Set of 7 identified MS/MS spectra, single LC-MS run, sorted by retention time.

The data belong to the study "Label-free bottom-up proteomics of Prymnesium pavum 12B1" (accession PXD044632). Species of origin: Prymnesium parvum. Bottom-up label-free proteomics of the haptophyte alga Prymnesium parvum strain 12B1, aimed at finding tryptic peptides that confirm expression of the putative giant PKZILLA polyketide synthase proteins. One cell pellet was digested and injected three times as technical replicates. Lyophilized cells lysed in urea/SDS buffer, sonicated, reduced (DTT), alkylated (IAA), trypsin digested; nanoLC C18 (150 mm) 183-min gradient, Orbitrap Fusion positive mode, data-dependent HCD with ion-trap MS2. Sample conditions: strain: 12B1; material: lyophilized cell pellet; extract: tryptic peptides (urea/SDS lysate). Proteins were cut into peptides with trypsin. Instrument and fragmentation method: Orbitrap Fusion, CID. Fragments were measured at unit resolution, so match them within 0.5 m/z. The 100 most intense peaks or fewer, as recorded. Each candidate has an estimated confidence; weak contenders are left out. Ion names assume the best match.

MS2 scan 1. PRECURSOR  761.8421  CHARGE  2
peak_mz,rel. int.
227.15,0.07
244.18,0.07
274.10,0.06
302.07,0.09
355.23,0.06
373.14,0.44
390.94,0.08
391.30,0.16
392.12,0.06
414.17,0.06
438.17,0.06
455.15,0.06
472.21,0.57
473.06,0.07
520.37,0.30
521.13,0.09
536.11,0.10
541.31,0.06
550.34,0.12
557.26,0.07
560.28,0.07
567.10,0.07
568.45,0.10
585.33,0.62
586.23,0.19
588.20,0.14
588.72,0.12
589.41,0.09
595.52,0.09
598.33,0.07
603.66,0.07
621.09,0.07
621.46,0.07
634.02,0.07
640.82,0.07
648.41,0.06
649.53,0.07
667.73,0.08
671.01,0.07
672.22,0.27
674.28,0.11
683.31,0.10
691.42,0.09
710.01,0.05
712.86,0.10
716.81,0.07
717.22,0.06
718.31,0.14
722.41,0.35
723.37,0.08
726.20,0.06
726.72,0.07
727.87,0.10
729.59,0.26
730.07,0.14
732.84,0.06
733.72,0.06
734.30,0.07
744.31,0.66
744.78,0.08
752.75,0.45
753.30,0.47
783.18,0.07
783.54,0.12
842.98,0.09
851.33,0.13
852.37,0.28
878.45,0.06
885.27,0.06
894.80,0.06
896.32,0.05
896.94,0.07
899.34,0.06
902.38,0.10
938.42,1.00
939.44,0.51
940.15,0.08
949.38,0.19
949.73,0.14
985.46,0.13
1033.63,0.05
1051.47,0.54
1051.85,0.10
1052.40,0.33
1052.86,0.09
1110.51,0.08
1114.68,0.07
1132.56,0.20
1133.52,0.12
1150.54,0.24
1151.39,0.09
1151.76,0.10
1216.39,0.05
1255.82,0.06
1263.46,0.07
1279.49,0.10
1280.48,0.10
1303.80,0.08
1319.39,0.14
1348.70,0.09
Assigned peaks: 227.15 b2-NH3+, 244.18 b2+, 355.23 b3-H2O+, 373.14 b3+, 391.30 y3+, 392.12 y3+ isotope, 455.15 b4-NH3+, 472.21 b4+, 473.06 b4+ isotope, 520.37 y4+, 557.26 a5+, 585.33 b5+, 586.23 b5+ isotope, 672.22 b6+, 722.41 y6+, 723.37 y6+ isotope, 753.30 precursor-H2O++, 851.33 y7+, 902.38 b8+, 938.42 y8+, 939.44 y8+ isotope, 985.46 b9-H2O+, 1051.47 y9+, 1132.56 b10+, 1150.54 y10+, 1151.39 y10+ isotope, 1279.49 y11+, 1280.48 y11+ isotope, 1348.70 b12+
Suggested sequence: NEEVISETTETDR [99%]
Molecular formula: C60H99N17O29

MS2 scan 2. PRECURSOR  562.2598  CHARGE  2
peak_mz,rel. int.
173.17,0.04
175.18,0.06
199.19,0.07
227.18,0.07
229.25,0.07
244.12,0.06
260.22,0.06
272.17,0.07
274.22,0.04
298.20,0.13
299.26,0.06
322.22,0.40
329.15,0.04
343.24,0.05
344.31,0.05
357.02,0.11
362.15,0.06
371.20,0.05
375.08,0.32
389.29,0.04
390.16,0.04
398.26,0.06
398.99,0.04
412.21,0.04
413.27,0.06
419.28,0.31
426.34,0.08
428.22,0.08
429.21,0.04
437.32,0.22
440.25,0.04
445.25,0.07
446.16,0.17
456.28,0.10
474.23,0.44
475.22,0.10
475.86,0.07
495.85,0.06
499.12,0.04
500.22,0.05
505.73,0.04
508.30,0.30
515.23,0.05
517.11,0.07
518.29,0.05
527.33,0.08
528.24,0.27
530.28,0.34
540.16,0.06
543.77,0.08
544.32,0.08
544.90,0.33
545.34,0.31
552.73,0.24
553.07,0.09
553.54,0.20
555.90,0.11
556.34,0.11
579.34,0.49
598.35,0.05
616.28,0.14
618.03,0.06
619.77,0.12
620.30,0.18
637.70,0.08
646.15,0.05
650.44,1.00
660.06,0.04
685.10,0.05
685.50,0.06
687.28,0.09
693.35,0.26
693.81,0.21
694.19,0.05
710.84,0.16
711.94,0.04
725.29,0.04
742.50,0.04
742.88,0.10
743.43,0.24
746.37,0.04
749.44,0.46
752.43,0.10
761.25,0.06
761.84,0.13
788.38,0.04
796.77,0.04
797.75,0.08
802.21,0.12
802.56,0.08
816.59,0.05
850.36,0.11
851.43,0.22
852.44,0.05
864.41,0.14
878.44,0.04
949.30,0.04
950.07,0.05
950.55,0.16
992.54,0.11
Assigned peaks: 175.18 y1+, 322.22 y2+, 375.08 b4+, 419.28 y3-H2O+, 437.32 y3+, 456.28 b5-H2O+, 474.23 b5+, 475.22 b5+ isotope, 508.30 y4+, 527.33 b6-H2O+, 545.34 b6+, 579.34 y5+, 598.35 b7-H2O+, 616.28 b7+, 650.44 y6+, 687.28 b8+, 749.44 y7+, 878.44 y8+, 992.54 y10+
Suggested sequence: MGGEVAAADFR [99%]
Molecular formula: C47H74N14O16S

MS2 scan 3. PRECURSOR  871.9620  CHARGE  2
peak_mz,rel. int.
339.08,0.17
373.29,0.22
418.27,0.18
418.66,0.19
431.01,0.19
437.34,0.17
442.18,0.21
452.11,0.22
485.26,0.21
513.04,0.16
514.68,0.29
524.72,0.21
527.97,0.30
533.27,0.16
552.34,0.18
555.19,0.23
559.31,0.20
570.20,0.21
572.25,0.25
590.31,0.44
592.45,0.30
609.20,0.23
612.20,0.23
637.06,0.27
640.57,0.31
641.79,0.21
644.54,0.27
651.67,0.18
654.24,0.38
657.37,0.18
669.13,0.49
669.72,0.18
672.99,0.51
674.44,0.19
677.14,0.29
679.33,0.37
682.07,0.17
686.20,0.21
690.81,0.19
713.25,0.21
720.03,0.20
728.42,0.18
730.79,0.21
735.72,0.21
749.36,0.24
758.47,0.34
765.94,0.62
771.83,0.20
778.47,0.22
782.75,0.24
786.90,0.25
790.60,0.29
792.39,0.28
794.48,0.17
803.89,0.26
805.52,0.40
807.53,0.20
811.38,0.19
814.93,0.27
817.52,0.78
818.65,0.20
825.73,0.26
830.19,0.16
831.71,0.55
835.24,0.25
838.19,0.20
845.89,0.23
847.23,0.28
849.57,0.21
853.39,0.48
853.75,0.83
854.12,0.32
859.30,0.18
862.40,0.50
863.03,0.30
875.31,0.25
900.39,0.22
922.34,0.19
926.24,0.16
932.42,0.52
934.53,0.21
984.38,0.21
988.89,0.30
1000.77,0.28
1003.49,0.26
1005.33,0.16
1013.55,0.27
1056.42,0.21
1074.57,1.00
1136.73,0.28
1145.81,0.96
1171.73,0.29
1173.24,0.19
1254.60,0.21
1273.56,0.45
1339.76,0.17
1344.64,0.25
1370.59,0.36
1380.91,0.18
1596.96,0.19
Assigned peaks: 418.27 y4+, 442.18 a5+, 452.11 b5-H2O+, 572.25 y6-H2O+, 590.31 y6+, 669.13 b7+, 672.99 y14++, 765.94 y16++, 794.48 b9-NH3+, 811.38 b9+, 817.52 y8+, 818.65 y8+ isotope, 863.03 precursor-H2O++, 932.42 y9+, 1003.49 y10+, 1074.57 y11+, 1145.81 y12+, 1254.60 b13+, 1273.56 y13+, 1344.64 y14+, 1596.96 b17+
Suggested sequence: IVADAQAAADKVTAAAEK [99%]
Molecular formula: C74H127N21O27

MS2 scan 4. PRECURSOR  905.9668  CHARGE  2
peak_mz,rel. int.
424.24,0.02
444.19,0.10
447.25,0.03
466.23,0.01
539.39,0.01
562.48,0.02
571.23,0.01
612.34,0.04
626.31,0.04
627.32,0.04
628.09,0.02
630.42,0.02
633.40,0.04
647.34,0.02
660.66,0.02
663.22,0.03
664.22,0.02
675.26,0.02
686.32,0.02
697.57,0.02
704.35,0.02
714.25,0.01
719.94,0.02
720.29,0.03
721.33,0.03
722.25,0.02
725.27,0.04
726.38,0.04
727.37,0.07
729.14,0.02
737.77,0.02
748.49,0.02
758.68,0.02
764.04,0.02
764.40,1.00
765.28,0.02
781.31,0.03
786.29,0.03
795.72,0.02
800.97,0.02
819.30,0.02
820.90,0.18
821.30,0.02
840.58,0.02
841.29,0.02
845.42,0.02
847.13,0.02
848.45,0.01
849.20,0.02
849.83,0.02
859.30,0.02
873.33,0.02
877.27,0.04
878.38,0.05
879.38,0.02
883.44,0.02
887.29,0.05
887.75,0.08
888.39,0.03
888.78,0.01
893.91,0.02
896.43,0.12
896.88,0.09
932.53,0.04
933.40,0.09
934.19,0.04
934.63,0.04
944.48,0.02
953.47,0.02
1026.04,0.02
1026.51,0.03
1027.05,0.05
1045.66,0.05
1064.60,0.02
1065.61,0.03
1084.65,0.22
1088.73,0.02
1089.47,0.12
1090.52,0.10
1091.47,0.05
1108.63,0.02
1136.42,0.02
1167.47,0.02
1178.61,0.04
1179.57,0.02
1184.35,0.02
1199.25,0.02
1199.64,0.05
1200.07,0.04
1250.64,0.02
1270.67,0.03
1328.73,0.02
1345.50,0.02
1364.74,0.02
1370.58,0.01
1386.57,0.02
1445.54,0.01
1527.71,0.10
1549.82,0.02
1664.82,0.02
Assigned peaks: 447.25 y5+, 612.34 b6+, 633.40 y7+, 727.37 b7+, 764.40 y15++, 820.90 y16++, 896.88 precursor-H2O++, 1065.61 b10+, 1084.65 y11+, 1178.61 b11+, 1179.57 b11+ isotope, 1199.64 y12+, 1270.67 y13+, 1364.74 b13+, 1527.71 y15+
Suggested sequence: VALPC[Carbamidomethyl]ADPQLIADSAAAK [99%]
Molecular formula: C78H131N21O26S

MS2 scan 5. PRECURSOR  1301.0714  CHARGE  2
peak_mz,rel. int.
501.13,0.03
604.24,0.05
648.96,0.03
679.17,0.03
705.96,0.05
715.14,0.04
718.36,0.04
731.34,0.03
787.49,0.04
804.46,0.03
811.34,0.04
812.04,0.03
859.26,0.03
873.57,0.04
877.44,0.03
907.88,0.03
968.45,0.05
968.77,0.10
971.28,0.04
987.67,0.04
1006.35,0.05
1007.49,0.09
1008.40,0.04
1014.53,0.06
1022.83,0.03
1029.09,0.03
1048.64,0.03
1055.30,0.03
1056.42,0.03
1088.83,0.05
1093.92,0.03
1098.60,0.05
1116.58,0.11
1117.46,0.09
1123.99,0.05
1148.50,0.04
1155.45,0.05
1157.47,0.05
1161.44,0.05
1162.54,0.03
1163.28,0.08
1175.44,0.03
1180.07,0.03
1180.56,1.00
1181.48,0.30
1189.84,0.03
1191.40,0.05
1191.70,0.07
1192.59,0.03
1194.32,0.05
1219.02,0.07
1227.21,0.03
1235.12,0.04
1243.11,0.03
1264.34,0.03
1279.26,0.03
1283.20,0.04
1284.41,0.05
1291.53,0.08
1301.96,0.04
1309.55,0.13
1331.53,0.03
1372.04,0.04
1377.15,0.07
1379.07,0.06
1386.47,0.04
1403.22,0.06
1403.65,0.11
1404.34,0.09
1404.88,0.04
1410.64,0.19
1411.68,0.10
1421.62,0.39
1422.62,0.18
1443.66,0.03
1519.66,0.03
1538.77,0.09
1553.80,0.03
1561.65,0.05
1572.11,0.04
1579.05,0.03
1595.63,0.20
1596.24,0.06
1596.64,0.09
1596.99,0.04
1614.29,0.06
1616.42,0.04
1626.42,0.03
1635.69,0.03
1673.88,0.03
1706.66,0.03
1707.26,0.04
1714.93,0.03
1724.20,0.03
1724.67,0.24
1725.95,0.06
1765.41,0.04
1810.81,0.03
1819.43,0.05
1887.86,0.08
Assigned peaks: 859.26 b7-H2O+, 877.44 b7+, 968.77 y8+, 1006.35 b8+, 1180.56 y10+, 1181.48 y10+ isotope, 1191.70 b10+, 1192.59 b10+ isotope, 1291.53 y11-H2O+, 1309.55 y11+, 1403.65 b12-H2O+, 1410.64 y12+, 1411.68 y12+ isotope, 1421.62 b12+, 1422.62 b12+ isotope, 1538.77 y13+, 1595.63 y14+, 1724.67 y15+, 1887.86 y16+
Suggested sequence: LQLDEDYEGQTEPDGEM[Oxidation]FLVEK [90%]
Molecular formula: C112H169N25O44S

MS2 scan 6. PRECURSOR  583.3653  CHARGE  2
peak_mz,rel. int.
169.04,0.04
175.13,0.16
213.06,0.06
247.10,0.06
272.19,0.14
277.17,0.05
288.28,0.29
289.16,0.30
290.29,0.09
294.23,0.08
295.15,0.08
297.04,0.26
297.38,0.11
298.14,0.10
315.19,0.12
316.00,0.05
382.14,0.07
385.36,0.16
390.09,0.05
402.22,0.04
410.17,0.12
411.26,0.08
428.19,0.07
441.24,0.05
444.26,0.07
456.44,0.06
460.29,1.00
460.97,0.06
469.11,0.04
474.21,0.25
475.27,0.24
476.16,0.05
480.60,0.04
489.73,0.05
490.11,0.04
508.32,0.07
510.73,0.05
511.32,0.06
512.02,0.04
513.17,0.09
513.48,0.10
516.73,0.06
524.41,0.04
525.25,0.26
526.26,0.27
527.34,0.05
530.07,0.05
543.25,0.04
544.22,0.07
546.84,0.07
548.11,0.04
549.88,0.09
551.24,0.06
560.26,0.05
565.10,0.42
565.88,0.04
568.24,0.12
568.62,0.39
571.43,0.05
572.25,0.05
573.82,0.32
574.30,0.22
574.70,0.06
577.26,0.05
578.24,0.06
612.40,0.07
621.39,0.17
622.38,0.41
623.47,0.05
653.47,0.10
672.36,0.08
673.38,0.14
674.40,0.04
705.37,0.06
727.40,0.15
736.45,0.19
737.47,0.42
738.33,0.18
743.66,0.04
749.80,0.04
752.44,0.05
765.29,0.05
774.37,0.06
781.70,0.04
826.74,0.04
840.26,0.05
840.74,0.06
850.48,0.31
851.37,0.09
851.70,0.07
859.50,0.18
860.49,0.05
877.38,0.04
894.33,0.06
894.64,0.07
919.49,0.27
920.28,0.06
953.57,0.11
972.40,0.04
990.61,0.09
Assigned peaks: 175.13 y1+, 213.06 b2+, 272.19 y2+, 385.36 y3+, 456.44 y4+, 513.48 y5+, 574.30 precursor-H2O++, 612.40 y6+, 653.47 b6+, 727.40 y7+, 894.64 b9+, 953.57 y9+
Suggested sequence: LVLLDVGALPR [90%]
Molecular formula: C54H96N14O14

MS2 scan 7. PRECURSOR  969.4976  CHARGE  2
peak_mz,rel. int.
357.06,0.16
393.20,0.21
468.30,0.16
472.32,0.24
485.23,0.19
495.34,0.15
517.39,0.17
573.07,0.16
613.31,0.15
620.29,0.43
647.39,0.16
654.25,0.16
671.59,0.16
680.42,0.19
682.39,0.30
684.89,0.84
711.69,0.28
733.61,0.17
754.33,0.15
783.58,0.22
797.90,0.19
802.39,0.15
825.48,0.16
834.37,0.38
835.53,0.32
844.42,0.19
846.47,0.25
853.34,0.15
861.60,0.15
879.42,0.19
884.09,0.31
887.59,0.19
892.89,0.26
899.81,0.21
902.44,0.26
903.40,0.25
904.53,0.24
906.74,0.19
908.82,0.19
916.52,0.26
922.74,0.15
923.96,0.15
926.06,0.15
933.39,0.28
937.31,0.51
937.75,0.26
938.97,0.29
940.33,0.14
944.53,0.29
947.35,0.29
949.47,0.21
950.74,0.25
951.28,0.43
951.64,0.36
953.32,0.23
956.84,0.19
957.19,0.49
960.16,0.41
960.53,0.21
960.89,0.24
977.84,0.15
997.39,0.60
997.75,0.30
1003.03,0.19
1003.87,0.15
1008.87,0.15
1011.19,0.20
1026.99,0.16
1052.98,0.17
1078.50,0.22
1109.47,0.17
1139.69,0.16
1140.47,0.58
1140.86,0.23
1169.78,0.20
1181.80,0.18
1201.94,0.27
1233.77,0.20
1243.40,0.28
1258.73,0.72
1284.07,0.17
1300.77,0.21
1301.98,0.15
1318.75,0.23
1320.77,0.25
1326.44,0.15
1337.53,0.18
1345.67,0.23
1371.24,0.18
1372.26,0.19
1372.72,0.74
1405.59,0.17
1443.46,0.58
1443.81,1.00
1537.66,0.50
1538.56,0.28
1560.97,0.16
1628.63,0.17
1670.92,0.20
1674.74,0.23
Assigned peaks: 495.34 b5+, 573.07 y10++, 620.29 y6+, 680.42 b7+, 834.37 y8+, 960.16 precursor-H2O++, 997.39 y9+, 1258.73 y12+, 1300.77 b13-H2O+, 1318.75 b13+, 1372.72 y13+, 1405.59 b14+, 1443.81 y14+, 1670.92 y16+
Suggested sequence: APVNLANGGFYTISESLGK [99%]
Molecular formula: C87H136N22O28